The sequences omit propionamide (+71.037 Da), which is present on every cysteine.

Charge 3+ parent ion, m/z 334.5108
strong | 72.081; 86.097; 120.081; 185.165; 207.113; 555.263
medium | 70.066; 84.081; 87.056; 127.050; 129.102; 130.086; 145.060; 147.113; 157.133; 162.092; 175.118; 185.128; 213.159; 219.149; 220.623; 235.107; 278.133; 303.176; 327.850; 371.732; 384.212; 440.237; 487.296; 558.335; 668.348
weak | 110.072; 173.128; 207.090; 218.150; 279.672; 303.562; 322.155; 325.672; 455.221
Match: SFVIDHQR (confident, 99%)
Mods: none; Share of listed intensity explained: 72%; Protein's organism: Bos taurus; Measured neutral mass: 1000.511 Da; Order not shown by the fragments: S1-F2
Peak assignments: 207.11 a2 | 86.10 immonium L/I | 72.08 immonium V | 555.26 y4 | 185.17 internal VI-CO | 120.08 immonium F | 440.24 y3 | 384.21 y6²⁺ | 668.35 y5 | 175.12 y1 | 220.62 y3²⁺ | 278.13 y4²⁺ | 235.11 b2 | 213.16 internal VI | 303.18 y2 | 325.67 y5-H2O²⁺ | 110.07 immonium H

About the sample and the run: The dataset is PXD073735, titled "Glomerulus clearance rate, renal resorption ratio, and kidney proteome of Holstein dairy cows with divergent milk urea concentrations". Sample from Bos taurus. Peptides were produced with trypsin as the protease. The instrument in this experiment was Q Exactive HF.